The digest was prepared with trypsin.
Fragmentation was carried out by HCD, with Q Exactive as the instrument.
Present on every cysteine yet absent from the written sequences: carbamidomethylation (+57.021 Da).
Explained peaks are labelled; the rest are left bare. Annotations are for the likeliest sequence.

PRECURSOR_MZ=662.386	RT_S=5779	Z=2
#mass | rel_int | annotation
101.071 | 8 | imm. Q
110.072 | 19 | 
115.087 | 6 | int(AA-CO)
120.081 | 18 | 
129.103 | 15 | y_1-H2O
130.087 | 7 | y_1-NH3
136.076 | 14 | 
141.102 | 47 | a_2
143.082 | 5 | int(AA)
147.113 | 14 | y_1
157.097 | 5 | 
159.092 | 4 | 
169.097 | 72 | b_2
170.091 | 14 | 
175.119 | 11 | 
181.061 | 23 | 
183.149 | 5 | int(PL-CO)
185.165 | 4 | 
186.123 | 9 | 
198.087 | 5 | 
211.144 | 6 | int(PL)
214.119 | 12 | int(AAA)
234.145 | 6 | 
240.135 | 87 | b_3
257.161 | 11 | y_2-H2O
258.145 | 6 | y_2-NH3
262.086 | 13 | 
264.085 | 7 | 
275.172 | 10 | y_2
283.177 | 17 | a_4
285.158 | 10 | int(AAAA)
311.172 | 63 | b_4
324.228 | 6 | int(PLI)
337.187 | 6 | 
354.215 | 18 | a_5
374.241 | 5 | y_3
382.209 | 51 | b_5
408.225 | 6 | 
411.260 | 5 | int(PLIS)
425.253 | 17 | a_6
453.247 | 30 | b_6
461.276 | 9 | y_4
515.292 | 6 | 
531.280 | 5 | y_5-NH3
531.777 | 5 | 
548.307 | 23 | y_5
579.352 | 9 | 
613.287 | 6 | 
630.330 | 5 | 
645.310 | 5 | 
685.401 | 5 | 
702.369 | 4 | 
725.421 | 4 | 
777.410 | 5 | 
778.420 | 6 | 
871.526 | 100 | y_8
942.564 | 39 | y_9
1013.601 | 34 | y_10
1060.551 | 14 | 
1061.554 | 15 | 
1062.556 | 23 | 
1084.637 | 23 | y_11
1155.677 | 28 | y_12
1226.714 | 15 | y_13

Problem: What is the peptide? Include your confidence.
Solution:
* PAAAAAPLISSVQK (99%)

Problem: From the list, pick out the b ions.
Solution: b2, b3, b4, b5 and b6.

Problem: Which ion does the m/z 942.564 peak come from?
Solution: The ion y_9 gives the peak at m/z 942.564; it corresponds to the last 9 residues (APLISSVQK), charge 1+.